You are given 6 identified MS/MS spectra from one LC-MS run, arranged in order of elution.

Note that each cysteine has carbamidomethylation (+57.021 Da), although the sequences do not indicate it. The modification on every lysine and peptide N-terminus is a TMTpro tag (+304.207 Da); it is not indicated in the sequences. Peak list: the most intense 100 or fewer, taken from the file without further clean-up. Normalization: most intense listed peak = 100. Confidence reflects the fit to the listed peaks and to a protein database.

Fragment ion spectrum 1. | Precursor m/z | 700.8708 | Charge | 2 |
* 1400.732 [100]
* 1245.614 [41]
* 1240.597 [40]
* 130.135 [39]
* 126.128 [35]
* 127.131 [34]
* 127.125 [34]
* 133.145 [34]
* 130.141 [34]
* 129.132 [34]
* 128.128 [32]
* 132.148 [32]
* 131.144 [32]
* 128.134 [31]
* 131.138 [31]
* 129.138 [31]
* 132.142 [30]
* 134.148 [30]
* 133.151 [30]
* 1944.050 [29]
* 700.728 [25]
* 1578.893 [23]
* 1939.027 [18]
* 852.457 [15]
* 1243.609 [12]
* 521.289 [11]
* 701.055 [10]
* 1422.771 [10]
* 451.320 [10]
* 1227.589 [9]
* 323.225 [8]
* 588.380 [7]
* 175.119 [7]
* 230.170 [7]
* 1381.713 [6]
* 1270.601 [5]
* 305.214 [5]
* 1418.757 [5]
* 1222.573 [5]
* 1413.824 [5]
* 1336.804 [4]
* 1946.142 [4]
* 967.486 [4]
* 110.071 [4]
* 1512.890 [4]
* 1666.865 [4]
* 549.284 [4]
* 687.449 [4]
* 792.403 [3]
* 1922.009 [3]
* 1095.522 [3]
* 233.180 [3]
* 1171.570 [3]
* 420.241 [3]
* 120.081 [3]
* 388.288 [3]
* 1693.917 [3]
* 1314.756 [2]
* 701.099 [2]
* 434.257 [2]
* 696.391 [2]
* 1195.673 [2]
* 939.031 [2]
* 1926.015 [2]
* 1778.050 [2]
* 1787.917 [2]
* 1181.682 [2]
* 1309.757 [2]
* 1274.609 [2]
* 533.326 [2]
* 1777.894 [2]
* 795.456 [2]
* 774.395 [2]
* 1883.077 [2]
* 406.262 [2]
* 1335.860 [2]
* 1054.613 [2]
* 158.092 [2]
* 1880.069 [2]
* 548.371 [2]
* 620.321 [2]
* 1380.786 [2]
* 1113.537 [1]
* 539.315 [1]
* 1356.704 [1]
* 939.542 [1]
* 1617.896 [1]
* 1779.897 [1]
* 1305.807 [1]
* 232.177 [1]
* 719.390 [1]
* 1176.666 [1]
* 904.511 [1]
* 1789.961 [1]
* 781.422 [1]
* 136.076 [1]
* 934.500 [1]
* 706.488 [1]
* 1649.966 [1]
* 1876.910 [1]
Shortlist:
* EDAATFSSLR, probability 90%
Calculated mass: 1399.7268 Da; Residues the ladder does not order: A4-T5, F6-S8
Explained peaks: F immonium at 120.081; reporter at 126.128; reporter at 127.125; reporter at 127.131; reporter at 128.128; reporter at 128.134; reporter at 129.132; reporter at 129.138; reporter at 130.135; reporter at 130.141; reporter at 131.138; reporter at 131.144; reporter at 132.142; reporter at 132.148; reporter at 133.145; reporter at 133.151; reporter at 134.148; y1-NH3 at 158.092; y1 at 175.119; whole tag at 305.214; a1 at 406.262; b1 at 434.257; a2 at 521.289; b2 at 549.284; b3 at 620.321; b5-H2O at 774.395; y7 at 781.422; b5 at 792.403; y8 at 852.457; y9 at 967.486; b8-H2O at 1095.522; b8 at 1113.537; p at 1400.732

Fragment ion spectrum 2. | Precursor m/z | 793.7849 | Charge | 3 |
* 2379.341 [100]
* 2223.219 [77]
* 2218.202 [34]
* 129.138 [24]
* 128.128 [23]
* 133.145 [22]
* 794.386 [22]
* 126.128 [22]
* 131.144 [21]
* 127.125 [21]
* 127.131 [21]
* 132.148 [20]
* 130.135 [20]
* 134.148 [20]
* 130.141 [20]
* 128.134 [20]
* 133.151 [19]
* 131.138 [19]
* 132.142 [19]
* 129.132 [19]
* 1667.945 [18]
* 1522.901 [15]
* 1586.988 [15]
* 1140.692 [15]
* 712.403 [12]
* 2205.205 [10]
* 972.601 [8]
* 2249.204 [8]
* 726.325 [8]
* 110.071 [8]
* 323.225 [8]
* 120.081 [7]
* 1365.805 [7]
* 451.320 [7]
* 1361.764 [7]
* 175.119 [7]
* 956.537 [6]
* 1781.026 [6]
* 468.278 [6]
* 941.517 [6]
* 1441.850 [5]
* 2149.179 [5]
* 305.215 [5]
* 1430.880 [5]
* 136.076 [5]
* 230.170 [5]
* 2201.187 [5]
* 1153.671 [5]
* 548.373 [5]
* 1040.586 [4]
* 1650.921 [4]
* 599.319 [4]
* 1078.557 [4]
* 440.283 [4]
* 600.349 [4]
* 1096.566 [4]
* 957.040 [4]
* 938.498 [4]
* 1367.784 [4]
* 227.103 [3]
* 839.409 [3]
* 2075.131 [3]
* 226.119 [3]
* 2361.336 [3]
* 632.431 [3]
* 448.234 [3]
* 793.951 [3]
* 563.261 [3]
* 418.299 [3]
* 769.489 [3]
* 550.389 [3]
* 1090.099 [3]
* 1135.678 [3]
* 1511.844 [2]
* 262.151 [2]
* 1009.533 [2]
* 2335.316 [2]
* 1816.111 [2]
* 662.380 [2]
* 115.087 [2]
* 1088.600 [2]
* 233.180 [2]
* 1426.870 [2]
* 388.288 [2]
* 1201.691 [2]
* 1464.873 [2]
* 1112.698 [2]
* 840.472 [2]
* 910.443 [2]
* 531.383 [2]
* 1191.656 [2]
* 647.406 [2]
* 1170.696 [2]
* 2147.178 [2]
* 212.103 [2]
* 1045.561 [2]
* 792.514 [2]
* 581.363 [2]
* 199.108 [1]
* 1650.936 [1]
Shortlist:
* YMLPEASILVTTRPSAIGR, probability 99%
Calculated mass: 2378.3316 Da; Residues the ladder does not order: P4-E5, L9-R13, P14-G18
Explained peaks: reporter at 126.128; reporter at 127.125; reporter at 127.131; reporter at 128.128; reporter at 128.134; reporter at 129.132; reporter at 129.138; reporter at 130.135; reporter at 130.141; reporter at 131.138; reporter at 131.144; reporter at 132.142; reporter at 132.148; reporter at 133.145; reporter at 133.151; reporter at 134.148; Y immonium at 136.076; y1 at 175.119; whole tag at 305.215; a1 at 440.283; b1 at 468.278; b2 at 599.319; y6 at 600.349; b3 at 712.403; y8-NH3 at 840.472; b5 at 938.498; y9-NH3 at 941.517; y18++ at 956.537; y18++ isotope at 957.040; b6 at 1009.533; y10-NH3 at 1040.586; b7-H2O at 1078.557; b7 at 1096.566; y11-NH3 at 1153.671; y11 at 1170.696; y14 at 1441.850; y16-NH3 at 1650.921; y16 at 1667.945; y17 at 1781.026; p at 2379.341

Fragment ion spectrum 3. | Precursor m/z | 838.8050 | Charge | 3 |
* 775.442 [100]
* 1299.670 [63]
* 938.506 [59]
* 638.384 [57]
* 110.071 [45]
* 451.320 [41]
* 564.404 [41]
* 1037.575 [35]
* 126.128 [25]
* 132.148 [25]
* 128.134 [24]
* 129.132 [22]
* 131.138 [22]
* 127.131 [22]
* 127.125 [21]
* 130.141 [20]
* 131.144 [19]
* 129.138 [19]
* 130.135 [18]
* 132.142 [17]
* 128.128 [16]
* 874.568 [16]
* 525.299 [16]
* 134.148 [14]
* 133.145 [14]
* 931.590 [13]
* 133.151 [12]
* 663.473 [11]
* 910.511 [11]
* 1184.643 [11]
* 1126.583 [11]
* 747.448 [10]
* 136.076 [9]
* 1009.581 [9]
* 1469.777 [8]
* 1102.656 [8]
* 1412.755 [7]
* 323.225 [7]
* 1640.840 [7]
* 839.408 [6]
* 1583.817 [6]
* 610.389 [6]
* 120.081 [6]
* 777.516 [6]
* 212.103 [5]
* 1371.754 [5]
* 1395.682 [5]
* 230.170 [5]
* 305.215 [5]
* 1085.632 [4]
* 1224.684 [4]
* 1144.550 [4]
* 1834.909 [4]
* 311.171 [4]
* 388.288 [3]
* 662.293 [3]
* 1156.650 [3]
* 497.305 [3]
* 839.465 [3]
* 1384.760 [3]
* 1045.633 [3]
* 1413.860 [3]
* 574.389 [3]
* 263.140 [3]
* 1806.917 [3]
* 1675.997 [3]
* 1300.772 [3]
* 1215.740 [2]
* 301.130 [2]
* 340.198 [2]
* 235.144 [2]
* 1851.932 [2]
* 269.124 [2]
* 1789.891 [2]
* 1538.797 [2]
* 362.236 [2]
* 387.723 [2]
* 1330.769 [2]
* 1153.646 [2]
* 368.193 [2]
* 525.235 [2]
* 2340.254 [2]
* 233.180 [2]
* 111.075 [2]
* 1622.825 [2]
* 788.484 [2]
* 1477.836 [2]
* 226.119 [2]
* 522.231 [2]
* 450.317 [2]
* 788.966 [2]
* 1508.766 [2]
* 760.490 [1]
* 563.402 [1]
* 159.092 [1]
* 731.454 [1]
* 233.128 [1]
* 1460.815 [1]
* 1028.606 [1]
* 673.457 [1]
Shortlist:
* GYIHYVFDLGNGPNVIK, probability 99%
Calculated mass: 2513.3928 Da; Residues the ladder does not order: none
Explained peaks: H immonium at 110.071; H immonium isotope at 111.075; F immonium at 120.081; reporter at 126.128; reporter at 127.125; reporter at 127.131; reporter at 128.128; reporter at 128.134; reporter at 129.132; reporter at 129.138; reporter at 130.135; reporter at 130.141; reporter at 131.138; reporter at 131.144; reporter at 132.142; reporter at 132.148; reporter at 133.145; reporter at 133.151; reporter at 134.148; Y immonium at 136.076; int(PN) at 212.103; int(YV-CO) at 235.144; int(YV) at 263.140; int(NGP) at 269.124; int(HY) at 301.130; whole tag at 305.215; int(PNV) at 311.171; b1 at 362.236; int(GPNV) at 368.193; y1 at 451.320; a2 at 497.305; int(YVFD) at 525.235; b2 at 525.299; y2 at 564.404; a3 at 610.389; b3 at 638.384; y3 at 663.473; a4 at 747.448; y4-NH3 at 760.490; b4 at 775.442; y4 at 777.516; y5 at 874.568; a5 at 910.511; y6 at 931.590; b5 at 938.506; a6 at 1009.581; y7-NH3 at 1028.606; b6 at 1037.575; y7 at 1045.633; y8-NH3 at 1085.632; y8 at 1102.656; a7 at 1156.650; b7 at 1184.643; y9 at 1215.740; b8 at 1299.670; y10 at 1330.769; a9 at 1384.760; b9 at 1412.755; y11-NH3 at 1460.815; b10 at 1469.777; y11 at 1477.836; b11 at 1583.817; b12-H2O at 1622.825; b12 at 1640.840; b14-NH3 at 1834.909; b14 at 1851.932

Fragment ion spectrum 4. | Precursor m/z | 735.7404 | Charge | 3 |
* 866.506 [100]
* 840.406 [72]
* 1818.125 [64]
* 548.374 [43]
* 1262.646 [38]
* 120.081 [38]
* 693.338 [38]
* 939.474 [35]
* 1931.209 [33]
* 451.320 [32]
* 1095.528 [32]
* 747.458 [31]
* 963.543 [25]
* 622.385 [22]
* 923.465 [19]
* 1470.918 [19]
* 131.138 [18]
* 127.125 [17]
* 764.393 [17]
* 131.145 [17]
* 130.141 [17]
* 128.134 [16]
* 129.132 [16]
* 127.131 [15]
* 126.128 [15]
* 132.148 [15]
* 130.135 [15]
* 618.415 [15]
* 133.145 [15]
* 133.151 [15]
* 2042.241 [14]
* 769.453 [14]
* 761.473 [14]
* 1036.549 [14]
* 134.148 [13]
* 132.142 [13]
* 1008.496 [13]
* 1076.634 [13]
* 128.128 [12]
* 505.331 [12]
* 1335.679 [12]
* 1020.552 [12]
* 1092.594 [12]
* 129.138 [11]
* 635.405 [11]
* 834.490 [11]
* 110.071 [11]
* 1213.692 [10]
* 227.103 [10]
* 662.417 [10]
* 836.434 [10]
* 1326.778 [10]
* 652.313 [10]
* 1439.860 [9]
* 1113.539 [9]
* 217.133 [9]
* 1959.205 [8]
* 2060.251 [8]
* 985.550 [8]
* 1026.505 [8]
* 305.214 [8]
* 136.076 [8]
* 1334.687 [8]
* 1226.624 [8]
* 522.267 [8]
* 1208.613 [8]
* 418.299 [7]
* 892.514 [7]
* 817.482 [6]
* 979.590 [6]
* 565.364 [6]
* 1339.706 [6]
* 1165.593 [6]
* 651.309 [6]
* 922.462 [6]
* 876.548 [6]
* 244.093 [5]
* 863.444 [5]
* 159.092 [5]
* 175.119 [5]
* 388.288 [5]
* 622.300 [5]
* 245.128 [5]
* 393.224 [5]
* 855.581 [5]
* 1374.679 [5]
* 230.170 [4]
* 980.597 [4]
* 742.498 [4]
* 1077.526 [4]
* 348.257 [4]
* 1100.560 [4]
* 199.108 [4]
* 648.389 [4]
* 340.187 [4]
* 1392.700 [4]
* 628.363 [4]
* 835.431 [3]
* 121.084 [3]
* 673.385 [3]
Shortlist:
* DASDFVSSLLPFGNK, probability 99%
Calculated mass: 2204.1974 Da; Residues the ladder does not order: D1-D4
Explained peaks: F immonium at 120.081; F immonium isotope at 121.084; reporter at 126.128; reporter at 127.125; reporter at 127.131; reporter at 128.128; reporter at 128.134; reporter at 129.132; reporter at 129.138; reporter at 130.135; reporter at 130.141; reporter at 131.138; reporter at 131.145; reporter at 132.142; reporter at 132.148; reporter at 133.145; reporter at 133.151; reporter at 134.148; whole tag at 305.214; y1 at 451.320; y2 at 565.364; y3 at 622.385; b4 at 693.338; y4 at 769.453; b5 at 840.406; y5 at 866.506; b6 at 939.474; y6 at 979.590; y6 isotope at 980.597; b7-H2O at 1008.496; b7 at 1026.505; b8-H2O at 1095.528; b8 at 1113.539; b9-H2O at 1208.613; b9 at 1226.624; b10 at 1339.706
Further peaks fit a co-eluting peptide: LSLESEGANEGAAAAPELSALEEAFR [z=4] - y1 at 175.119; y3 at 393.224; b2 at 505.331; y4 at 522.267; b3 at 618.415; y5 at 651.309; b4 at 747.458; y6 at 764.393; b5 at 834.490; y7 at 835.431; y8 at 922.462; b7 at 1020.552

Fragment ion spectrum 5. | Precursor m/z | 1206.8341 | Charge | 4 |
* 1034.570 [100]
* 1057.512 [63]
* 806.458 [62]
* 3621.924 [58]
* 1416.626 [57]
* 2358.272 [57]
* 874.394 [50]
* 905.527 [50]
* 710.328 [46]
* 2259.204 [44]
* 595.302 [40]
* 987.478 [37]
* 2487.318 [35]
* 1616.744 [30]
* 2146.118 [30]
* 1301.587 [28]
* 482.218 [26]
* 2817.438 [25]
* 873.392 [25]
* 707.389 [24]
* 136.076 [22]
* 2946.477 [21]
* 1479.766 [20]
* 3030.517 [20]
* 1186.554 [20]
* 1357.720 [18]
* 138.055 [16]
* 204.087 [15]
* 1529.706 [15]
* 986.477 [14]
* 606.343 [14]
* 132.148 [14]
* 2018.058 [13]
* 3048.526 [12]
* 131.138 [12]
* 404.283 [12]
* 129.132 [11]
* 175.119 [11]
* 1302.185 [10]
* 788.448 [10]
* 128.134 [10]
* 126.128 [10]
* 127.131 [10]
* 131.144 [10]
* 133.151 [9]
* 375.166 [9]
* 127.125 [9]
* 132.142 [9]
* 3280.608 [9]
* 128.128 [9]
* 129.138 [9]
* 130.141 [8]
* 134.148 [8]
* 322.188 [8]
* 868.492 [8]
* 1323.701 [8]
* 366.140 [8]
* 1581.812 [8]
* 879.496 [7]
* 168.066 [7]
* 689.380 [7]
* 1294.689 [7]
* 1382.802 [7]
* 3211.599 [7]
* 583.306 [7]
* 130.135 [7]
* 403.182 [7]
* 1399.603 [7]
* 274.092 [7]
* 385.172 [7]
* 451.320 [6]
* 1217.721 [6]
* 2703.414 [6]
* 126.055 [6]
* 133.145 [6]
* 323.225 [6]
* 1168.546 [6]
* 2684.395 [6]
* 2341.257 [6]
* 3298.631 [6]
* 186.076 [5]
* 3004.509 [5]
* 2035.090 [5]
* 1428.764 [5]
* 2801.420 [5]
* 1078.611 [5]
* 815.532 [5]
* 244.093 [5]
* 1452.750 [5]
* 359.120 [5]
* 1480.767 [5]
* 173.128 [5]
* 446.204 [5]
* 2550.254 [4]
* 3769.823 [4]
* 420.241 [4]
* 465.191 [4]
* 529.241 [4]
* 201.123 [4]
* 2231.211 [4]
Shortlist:
* VSDTVVEPYNATLSVHQLVENTDETYSIDNEALYDICFR, probability 85%
Calculated mass: 4823.3085 Da; Residues the ladder does not order: S2-D3, P8-Y9, N10-A11, T12-N30
Explained peaks: reporter at 126.128; reporter at 127.125; reporter at 127.131; reporter at 128.128; reporter at 128.134; reporter at 129.132; reporter at 129.138; reporter at 130.135; reporter at 130.141; reporter at 131.138; reporter at 131.144; reporter at 132.142; reporter at 132.148; reporter at 133.145; reporter at 133.151; reporter at 134.148; Y immonium at 136.076; int(TV-CO) at 173.128; y1 at 175.119; int(TV) at 201.123; int(EN) at 244.093; y2 at 322.188; int(DNE) at 359.120; int(PYN) at 375.166; int(SDTV) at 403.182; b1 at 404.283; int(PYNA) at 446.204; y3-NH3 at 465.191; y3 at 482.218; y4 at 595.302; b3 at 606.343; b4-H2O at 689.380; b4 at 707.389; y5 at 710.328; b5-H2O at 788.448; b5 at 806.458; y6 at 873.392; b6 at 905.527; y7 at 986.477; b7 at 1034.570; y8 at 1057.512; y9-H2O at 1168.546; y9 at 1186.554; b9 at 1294.689; b11 at 1479.766; b11 isotope at 1480.767; b22-NH3 at 2684.395

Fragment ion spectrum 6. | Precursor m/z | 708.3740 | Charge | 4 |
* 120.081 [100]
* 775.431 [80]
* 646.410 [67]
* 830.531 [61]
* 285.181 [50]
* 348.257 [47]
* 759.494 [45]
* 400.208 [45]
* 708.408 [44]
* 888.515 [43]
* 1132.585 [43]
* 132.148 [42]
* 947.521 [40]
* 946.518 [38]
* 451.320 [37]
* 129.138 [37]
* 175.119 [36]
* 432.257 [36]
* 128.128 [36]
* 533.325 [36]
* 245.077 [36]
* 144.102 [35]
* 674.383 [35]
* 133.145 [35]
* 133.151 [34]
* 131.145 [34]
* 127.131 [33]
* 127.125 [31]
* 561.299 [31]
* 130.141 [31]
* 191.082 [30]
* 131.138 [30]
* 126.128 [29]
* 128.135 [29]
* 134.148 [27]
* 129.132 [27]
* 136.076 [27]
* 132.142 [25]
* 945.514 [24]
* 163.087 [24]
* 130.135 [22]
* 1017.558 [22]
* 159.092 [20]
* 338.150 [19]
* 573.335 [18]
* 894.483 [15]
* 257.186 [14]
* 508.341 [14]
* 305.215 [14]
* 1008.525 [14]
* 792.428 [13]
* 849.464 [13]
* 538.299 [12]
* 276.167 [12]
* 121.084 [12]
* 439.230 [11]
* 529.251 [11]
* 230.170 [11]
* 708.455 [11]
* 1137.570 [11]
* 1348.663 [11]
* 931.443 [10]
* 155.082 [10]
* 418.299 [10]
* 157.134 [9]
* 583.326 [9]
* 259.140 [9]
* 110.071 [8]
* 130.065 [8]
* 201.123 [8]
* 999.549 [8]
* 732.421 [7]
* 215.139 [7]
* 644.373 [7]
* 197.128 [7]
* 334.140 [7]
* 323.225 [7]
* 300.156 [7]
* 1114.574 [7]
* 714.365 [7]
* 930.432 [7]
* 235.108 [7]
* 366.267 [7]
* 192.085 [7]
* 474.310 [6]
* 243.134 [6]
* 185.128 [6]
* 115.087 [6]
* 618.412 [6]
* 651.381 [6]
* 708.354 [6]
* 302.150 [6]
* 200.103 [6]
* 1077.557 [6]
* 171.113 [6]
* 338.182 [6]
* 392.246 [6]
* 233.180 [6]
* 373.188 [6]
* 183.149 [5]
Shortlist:
* IDLIAIADFAAGAM(+15.99)ENWGLVTYR, probability 99%
Calculated mass: 2829.4696 Da; Residues the ladder does not order: I6-M14, W17-G18
Explained peaks: F immonium at 120.081; F immonium isotope at 121.084; reporter at 126.128; reporter at 127.125; reporter at 127.131; reporter at 128.128; reporter at 128.135; reporter at 129.132; reporter at 129.138; reporter at 130.135; reporter at 130.141; reporter at 131.138; reporter at 131.145; reporter at 132.142; reporter at 132.148; reporter at 133.145; reporter at 133.151; reporter at 134.148; Y immonium at 136.076; W immonium at 159.092; y1 at 175.119; int(AAG) at 200.103; int(IAD) at 300.156; whole tag at 305.215; int(ADF) at 334.140; y2 at 338.182; b1 at 418.299; y3 at 439.230; b2 at 533.325; y4 at 538.299; a3 at 618.412; b3 at 646.410; y5 at 651.381; b4 at 759.494; b5 at 830.531; y7 at 894.483; y8 at 1008.525; y9 at 1137.570; y12-CH4SO at 1348.663

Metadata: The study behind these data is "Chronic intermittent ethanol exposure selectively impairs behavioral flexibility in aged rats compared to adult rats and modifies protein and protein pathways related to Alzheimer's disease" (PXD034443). Sample source (organism): Rattus norvegicus. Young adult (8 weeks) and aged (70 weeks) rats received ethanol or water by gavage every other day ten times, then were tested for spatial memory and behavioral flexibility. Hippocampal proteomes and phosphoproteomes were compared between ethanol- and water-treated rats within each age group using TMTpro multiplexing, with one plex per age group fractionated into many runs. Conditions of this sample: material: hippocampus; time: young adult (8 weeks old at start); tmt mix: ethanol gavage and water gavage rats; fraction: 16. The protease here was trypsin. Acquired on Q Exactive HF.